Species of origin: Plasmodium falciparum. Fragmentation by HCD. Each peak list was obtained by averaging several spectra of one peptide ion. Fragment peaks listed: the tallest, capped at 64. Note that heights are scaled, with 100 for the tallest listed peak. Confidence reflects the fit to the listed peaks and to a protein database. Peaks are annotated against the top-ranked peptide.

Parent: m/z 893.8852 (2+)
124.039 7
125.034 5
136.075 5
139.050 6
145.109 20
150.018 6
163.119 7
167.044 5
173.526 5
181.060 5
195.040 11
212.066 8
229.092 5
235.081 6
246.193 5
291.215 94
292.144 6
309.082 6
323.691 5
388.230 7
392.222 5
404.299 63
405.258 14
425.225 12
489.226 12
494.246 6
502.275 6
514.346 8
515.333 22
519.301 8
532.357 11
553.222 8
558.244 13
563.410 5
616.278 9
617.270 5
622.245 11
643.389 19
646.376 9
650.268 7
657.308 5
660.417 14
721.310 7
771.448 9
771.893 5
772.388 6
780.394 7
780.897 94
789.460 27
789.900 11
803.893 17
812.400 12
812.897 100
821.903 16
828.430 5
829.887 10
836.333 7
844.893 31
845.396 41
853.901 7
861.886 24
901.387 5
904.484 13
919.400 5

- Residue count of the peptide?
  It contains 11 residues.

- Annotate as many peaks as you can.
    291.215 y1
  404.299 y2
  532.357 y3
  660.417 y4
  789.460 y5
  904.484 y6
  292.144 b1
  553.222 b3
  514.346 y3-H2O
  515.333 y3-NH3
  643.389 y4-NH3
  771.448 y5-H2O
  489.226 b3-CH4SO
  622.245 b4-H3PO4
  844.893 parent-H3PO4++
  861.886 parent-CH4SO++
  136.075 Y immonium
  145.109 whole tag
  845.396 parent-H3PO4++ iso1

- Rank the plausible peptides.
  (itraq4)-M(ox)M(ox)NS(ph)YDEQQLK(itraq4)
Posterior probability: 0.95
Not ruled out: none

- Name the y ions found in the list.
  y1, y2, y3, y4, y5 and y6.

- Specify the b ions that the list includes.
  b1 and b3.

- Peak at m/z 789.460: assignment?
  Peak at m/z 789.460, assigned y5: the last 5 residues (EQQLK), charge 1+.